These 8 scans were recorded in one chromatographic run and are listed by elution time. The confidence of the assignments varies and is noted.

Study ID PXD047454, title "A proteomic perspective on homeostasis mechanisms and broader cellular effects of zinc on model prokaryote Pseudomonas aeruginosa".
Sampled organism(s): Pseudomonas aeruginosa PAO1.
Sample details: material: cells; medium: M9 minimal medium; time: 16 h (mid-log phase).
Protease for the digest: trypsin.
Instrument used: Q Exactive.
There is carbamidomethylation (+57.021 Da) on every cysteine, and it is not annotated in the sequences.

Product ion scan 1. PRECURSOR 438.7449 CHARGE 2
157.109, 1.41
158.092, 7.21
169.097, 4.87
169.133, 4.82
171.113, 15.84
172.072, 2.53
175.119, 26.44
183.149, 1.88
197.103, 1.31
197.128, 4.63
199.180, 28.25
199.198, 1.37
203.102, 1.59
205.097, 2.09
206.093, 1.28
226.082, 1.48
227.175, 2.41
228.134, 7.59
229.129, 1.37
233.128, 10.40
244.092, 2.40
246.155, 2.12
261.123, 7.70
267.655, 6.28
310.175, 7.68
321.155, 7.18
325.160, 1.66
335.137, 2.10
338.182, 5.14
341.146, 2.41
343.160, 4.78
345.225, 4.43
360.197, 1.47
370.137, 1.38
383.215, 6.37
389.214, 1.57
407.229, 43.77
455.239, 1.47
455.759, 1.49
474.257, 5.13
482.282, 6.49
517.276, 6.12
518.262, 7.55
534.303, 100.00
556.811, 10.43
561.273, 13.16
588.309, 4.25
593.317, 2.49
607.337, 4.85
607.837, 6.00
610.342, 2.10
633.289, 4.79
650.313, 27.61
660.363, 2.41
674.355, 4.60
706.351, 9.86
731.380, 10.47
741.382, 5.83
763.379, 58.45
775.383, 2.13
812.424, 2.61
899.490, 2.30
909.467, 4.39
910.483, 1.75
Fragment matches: no ion series assigned
Top hit: unidentified
A peptide near this m/z would explain some peaks: LGGDPVYR, charge 2, m/z 438.73; its peaks: b2 at 171.113 | y1 at 175.119 | b3 at 228.134 | y2 at 338.182 | b4 at 343.160 | y4 at 534.303 | y6 at 706.351 | y7 at 763.379

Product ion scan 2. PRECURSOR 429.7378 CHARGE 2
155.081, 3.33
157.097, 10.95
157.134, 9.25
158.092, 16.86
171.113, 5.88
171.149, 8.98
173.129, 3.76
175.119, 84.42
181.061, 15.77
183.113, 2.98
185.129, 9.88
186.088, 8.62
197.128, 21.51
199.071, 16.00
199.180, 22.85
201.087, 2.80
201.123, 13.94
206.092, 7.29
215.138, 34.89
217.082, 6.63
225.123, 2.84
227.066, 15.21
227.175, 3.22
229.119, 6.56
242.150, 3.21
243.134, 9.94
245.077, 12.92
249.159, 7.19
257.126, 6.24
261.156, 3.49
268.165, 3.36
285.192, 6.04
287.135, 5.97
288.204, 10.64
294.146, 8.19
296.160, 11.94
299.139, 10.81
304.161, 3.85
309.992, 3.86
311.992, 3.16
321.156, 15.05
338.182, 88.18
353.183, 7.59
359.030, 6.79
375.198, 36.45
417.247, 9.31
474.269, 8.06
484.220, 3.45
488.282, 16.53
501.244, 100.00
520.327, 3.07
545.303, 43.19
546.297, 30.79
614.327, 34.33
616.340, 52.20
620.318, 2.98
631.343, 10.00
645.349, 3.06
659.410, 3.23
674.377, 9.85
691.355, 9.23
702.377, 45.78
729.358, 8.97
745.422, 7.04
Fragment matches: y1 at 175.119 | y2 at 304.161 | y3 at 375.198 | y4 at 488.282 | y5 at 545.303 | y6 at 616.340 | b2 at 243.134 | y1-17 at 158.092 | y2-17 at 287.135 | b2-18 at 225.123 | b3-18 at 296.160 | b4-18 at 353.183 | a2 at 215.138 | internal LAG at 242.150
Top hit: ELAGLAER [90%]
Molecular formula: C36H63N11O13

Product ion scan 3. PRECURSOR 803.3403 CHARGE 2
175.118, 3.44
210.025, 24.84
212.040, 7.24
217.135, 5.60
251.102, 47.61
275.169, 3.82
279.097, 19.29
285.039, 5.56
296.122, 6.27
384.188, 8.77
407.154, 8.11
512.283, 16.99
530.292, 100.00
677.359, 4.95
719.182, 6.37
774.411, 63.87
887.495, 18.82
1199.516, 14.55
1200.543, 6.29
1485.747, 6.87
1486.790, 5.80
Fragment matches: no ion series assigned
Top hit: unknown

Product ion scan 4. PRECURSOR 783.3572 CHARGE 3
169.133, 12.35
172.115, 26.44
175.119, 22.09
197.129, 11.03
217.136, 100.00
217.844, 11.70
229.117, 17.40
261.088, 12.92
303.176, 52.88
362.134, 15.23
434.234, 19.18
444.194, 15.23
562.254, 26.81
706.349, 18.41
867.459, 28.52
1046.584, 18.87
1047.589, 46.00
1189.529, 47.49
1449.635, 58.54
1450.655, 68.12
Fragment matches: y1 at 175.119 | y3 at 303.176 | y6 at 562.254 | y11 at 1189.529 | y13 at 1449.635 | a2 at 217.136 | internal ID at 229.117
Top hit: MIDTYFKPYPGYYFSGDGAR [75%]

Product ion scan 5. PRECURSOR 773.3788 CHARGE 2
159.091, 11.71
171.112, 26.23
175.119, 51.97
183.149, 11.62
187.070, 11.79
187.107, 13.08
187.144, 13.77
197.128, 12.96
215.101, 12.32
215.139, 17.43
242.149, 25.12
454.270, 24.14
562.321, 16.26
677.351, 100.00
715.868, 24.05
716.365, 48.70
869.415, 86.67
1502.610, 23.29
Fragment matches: no ion series assigned
Top hit: no peptide assigned

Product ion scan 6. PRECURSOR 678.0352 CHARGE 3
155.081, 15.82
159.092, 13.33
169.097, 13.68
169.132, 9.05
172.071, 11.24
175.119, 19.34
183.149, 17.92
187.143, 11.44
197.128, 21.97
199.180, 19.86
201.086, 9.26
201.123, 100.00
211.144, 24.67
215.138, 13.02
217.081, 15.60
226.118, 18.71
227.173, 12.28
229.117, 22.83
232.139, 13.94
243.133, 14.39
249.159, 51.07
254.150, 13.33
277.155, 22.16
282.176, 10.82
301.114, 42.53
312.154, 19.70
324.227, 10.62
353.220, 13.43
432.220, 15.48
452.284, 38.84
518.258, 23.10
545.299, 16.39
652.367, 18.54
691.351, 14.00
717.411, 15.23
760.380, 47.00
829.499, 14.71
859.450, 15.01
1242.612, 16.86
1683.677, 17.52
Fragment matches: no ion series assigned
Top hit: not identified

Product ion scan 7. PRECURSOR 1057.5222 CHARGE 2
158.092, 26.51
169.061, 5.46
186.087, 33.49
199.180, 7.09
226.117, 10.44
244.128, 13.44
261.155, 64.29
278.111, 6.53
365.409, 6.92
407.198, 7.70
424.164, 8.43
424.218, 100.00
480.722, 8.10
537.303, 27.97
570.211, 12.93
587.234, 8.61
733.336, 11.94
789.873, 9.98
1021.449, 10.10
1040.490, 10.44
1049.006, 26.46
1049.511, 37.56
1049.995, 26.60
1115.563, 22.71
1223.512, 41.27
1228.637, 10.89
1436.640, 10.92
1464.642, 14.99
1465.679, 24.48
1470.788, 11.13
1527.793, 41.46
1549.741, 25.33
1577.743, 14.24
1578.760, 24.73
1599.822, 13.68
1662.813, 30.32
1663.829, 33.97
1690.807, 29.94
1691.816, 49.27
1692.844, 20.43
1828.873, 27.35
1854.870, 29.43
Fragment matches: no ion series assigned
Top hit: unknown

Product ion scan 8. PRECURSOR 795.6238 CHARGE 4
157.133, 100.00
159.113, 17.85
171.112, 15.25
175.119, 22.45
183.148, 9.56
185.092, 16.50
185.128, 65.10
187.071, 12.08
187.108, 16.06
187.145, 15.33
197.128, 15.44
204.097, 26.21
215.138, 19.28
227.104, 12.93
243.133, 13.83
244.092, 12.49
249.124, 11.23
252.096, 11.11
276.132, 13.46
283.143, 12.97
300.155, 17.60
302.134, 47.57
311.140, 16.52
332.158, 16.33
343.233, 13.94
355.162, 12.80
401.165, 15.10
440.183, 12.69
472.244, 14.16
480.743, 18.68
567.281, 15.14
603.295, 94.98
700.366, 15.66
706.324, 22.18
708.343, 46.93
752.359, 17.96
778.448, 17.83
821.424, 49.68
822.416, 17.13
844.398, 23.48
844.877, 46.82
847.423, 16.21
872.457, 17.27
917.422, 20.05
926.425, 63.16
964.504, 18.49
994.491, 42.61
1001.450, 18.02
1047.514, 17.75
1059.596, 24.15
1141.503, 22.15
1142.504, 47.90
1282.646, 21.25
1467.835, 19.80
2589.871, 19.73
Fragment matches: no ion series assigned
Top hit: unassigned